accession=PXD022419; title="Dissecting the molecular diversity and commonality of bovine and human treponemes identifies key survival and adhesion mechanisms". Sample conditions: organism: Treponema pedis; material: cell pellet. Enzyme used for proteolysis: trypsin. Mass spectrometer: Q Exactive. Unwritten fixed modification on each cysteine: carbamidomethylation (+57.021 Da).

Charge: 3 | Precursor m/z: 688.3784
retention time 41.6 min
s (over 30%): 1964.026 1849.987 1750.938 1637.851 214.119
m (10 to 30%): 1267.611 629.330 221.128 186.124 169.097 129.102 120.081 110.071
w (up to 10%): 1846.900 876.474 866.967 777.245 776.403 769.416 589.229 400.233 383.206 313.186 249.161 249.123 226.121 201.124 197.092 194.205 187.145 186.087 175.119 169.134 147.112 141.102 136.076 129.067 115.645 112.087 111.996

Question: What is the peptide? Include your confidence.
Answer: VNVITLRPEQHFTQGPAR
Certainty: firm
Lower-ranked matches: nothing close

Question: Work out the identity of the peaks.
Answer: 110.071: H immonium, 112.087: R-NH3 immonium, 120.081: F immonium, 141.102: internal-PA-CO, 169.097: internal-PA, 175.119: y1, 186.087: internal-QG, 186.124: a2, 197.092: b2-NH3, 214.119: b2, 221.128: internal-FT-CO, 249.123: internal-FT, 313.186: b3, 383.206: y4-NH3, 400.233: y4, 629.330: y6, 776.403: y7, 866.967: y15-H2O^2, 1267.611: y11, 1637.851: y14, 1750.938: y15, 1849.987: y16, 1964.026: y17

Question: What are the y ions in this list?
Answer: y1, y4, y6, y7, y11, y14, y15, y16 and y17.